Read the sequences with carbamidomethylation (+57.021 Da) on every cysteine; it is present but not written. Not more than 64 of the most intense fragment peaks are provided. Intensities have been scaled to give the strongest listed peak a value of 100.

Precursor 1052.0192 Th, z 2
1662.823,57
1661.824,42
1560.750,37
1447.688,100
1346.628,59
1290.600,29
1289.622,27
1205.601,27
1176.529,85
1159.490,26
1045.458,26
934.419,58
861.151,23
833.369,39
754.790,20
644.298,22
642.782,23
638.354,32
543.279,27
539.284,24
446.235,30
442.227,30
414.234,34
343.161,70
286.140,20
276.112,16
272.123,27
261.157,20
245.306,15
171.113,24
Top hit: AVDGVTLTGINQTGDQSGQNK
Probability: 99%
Mods: none | Calculated mass: 2102.0240 Da | Taxon: Mus musculus | Neutral mass: 2102.024 Da
Labelled peaks:
1662.823,57 [y16 iso1]
1661.824,42 [y16]
1560.750,37 [y15]
1447.688,100 [y14]
1346.628,59 [y13]
1290.600,29 [?]
1289.622,27 [y12]
1205.601,27 [?]
1176.529,85 [y11]
1159.490,26 [y11-NH3]
1045.458,26 [y10-NH3]
934.419,58 [y9]
861.151,23 [?]
833.369,39 [y8]
754.790,20 [?]
644.298,22 [y6-NH3]
642.782,23 [?]
638.354,32 [b7-H2O]
543.279,27 [b6]
539.284,24 [?]
446.235,30 [y4]
442.227,30 [b5]
414.234,34 [a5]
343.161,70 [b4]
286.140,20 [b3]
276.112,16 [?]
272.123,27 [int VDG]
261.157,20 [y2]
245.306,15 [?]
171.113,24 [b2]

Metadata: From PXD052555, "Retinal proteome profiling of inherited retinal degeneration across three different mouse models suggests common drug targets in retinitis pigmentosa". The sample derives from Mus musculus. Sample details: material: retina; genotype: wild type; health: healthy; time: postnatal day 38; setting: dark rearing to postnatal day 28, then cyclic light rearing for 9 days; sex: male. The enzyme used for digestion was trypsin. Instrument: Q Exactive, HCD.